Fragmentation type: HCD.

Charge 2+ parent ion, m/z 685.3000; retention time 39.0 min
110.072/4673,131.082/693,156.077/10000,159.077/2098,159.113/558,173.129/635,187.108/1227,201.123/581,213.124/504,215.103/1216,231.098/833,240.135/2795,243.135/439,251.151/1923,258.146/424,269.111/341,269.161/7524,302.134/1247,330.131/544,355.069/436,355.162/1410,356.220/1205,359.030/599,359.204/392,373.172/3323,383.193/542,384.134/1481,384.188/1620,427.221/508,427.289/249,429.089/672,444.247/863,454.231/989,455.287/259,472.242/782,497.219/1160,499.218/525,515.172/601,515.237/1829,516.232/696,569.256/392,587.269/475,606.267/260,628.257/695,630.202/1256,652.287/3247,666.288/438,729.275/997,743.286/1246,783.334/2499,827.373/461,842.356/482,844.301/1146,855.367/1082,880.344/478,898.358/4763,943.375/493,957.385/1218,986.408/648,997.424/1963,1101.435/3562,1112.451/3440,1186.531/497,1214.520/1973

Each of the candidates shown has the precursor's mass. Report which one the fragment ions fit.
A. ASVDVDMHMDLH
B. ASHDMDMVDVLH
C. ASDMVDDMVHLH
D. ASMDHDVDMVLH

A = ASVDVDMHMDLH. Matching b and y ions: 19 for A, 6 for B, 6 for C and 6 for D.

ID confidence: 99%
Peaks accounted for: 110.072 is imm. H; 131.082 is a2; 156.077 is y1; 159.077 is b2; 159.113 is internal SV-CO; 187.108 is internal SV; 215.103 is internal VD; 240.135 is b3-H2O; 251.151 is y2-H2O; 258.146 is b3; 269.161 is y2; 302.134 is internal SVD; 330.131 is internal DVD; 355.162 is b4-H2O; 373.172 is b4; 384.134 is internal DMH; 384.188 is y3; 444.247 is a5; 454.231 is b5-H2O; 472.242 is b5; 497.219 is y4-H2O; 499.218 is y8 2+; 515.172 is internal DMHM; 569.256 is b6-H2O; 587.269 is b6; 606.267 is y10 2+; 652.287 is y5; 783.334 is y6; 827.373 is a8; 855.367 is b8; 880.344 is y7-H2O; 898.358 is y7; 986.408 is b9; 997.424 is y8; 1101.435 is b10; 1112.451 is y9; 1186.531 is a11; 1214.520 is b11